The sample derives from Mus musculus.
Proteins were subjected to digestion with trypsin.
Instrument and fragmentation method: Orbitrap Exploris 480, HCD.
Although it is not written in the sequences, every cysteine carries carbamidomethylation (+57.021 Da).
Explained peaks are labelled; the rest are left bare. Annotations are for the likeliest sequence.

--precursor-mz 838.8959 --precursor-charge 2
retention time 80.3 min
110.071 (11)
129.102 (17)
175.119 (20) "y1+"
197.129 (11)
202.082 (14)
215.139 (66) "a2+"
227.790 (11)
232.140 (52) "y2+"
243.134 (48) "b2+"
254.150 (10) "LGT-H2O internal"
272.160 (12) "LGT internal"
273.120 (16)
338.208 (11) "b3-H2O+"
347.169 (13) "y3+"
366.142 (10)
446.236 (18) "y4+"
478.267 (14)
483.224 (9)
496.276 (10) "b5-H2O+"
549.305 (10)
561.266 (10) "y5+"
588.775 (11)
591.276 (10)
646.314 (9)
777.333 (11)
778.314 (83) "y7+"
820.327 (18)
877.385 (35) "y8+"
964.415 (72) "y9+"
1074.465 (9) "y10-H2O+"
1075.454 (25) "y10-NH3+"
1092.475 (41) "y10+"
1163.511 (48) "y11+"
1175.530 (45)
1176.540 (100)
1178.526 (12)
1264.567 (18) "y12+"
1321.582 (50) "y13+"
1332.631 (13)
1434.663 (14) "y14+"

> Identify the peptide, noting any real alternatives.
EILGTAQSVGCN[Deamidated]VDGR
Confidence in the match: 99%

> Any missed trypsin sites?
No site was missed.